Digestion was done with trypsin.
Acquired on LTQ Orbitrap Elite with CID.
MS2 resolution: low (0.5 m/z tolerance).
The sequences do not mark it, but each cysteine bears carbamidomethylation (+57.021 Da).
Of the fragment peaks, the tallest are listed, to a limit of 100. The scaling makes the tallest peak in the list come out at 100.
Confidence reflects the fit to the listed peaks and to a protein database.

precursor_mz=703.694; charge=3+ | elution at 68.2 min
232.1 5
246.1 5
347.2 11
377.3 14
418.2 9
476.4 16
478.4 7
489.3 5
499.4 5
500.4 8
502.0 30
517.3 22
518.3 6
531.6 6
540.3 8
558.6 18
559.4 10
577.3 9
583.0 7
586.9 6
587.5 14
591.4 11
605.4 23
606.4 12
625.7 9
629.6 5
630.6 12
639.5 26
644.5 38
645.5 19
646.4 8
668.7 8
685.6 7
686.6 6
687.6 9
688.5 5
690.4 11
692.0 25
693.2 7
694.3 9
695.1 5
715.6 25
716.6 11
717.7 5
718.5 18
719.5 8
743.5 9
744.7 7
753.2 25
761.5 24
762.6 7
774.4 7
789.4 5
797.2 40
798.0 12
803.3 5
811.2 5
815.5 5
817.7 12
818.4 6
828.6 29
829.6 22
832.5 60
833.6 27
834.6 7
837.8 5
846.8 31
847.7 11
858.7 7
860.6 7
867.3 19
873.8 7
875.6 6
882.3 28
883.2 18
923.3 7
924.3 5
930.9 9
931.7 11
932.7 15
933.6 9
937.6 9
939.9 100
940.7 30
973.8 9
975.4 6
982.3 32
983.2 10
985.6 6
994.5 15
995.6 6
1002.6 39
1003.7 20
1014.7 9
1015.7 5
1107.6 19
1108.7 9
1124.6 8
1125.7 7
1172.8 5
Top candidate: CADAVKEYGIK[+42.0106]NLEVMVK (confidence 0.99)
Molecular formula: C92H153N23O29S2; Monoisotopic mass: 2108.0646 Da; Cleavages seen: 15 of 17; Neutral mass: 2108.060 Da; Residues whose order the peaks leave open: C1-A2, K6-E7
Explained peaks:
939.9 → y16^2+
832.5 → y7
797.2 → y13^2+
1002.6 → y8
982.3 → b17^2+
846.8 → y14^2+
502.0 → y8^2+
882.3 → y15^2+
833.6 → y7 isotope
639.5 → b11^2+
753.2 → b13^2+
605.4 → y5
517.3 → b5
1003.7 → y8 isotope
867.3 → b15^2+
1107.6 → b10
718.5 → y6
558.6 → y9^2+
476.4 → y4
994.5 → b9
932.7 → b16^2+
377.3 → y3
630.6 → b11-H2O^2+
817.7 → b14^2+
347.2 → b3
418.2 → b4
1108.7 → b10 isotope
937.6 → b8
719.5 → y6 isotope
774.4 → b7
985.6 → y8-NH3
995.6 → b9 isotope
518.3 → b5 isotope
586.9 → y10^2+
232.1 → b2
1172.8 → y10
815.5 → y7-NH3